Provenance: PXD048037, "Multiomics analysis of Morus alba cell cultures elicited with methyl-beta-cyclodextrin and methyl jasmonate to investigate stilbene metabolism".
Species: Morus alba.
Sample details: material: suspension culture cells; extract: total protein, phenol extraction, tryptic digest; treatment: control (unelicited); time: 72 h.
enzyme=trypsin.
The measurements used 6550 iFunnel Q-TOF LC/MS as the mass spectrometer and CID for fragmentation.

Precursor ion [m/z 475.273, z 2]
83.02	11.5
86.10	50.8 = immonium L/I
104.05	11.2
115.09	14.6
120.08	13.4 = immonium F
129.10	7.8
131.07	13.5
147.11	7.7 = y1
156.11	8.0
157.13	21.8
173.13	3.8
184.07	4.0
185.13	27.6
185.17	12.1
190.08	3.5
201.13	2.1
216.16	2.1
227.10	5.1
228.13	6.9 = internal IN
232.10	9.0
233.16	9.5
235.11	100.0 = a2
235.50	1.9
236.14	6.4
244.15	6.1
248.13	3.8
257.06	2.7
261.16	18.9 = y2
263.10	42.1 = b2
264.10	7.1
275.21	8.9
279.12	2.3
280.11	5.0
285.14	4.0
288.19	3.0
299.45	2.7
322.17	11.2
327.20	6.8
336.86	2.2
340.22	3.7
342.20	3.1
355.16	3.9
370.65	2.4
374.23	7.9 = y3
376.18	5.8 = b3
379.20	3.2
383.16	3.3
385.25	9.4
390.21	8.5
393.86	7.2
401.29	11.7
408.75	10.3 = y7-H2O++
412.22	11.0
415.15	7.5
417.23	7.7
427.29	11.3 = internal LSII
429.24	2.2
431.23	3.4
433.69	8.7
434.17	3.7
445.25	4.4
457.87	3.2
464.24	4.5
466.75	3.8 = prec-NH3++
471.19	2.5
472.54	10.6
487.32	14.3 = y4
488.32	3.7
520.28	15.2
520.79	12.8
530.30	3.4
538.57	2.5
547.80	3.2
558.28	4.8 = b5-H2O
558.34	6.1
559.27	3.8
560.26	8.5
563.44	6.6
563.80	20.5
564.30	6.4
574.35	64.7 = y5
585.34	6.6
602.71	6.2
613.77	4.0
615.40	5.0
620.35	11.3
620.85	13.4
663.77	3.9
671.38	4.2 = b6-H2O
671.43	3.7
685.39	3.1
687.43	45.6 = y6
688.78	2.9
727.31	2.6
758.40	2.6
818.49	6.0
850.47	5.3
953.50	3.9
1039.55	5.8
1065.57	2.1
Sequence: DFLSIINK (99%)
Modifications: none
Elemental formula: C44H72N10O13
Calculated monoisotopic mass: 948.5280 Da
Bonds covered: 6 of 7
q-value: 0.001
Neutral mass: 948.531 Da
Residues the ladder does not order: D1-F2